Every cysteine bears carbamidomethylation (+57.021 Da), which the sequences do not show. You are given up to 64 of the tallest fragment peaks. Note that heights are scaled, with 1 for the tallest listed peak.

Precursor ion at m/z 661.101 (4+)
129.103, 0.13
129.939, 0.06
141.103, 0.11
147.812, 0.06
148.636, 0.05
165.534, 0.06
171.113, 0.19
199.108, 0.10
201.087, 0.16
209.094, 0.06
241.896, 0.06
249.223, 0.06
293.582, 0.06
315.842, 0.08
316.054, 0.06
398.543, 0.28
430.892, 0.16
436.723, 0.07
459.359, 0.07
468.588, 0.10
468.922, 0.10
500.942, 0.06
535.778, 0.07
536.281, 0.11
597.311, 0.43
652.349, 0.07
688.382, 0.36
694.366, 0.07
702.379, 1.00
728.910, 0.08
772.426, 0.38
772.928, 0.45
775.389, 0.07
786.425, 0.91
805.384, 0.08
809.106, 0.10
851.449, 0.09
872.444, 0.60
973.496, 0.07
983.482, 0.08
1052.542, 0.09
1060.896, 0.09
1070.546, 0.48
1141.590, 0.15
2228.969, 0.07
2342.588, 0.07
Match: DLRSQHSRNVPLPAPTPTRGLEEA (prob. 90%)
Formula: C112H185N37O37 | Matched intensity: 64% | Cleavages seen: 9 of 23 | Protein's organism: Trichoplusia ni | Observed mass: 2640.375 Da
Interpreted peaks:
171.113,internal-GL
199.108,internal-PT
201.087,y2-H2O
398.543,b10 3+
430.892,b11 3+
436.723,y8 2+
468.588,b12 3+
468.922,b12 3+ M+1
500.942,b13 3+
535.778,y10 2+
597.311,b10 2+
702.379,b12 2+
775.389,y7
786.425,b14 2+
851.449,b23 3+
872.444,y8
973.496,y9
1052.542,y10-H2O
1070.546,y10
1141.590,y11

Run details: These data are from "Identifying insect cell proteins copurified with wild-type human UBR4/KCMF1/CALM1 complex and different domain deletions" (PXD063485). Sample: Trichoplusia ni. Conditions of this sample: strain: High Five cells; material: purified recombinant human UBR4/KCMF1/CALM1 complex with copurified insect proteins; extract: HisTrap affinity and size-exclusion purification. Digestion: Asp-N. Setup: Orbitrap Exploris 480, HCD.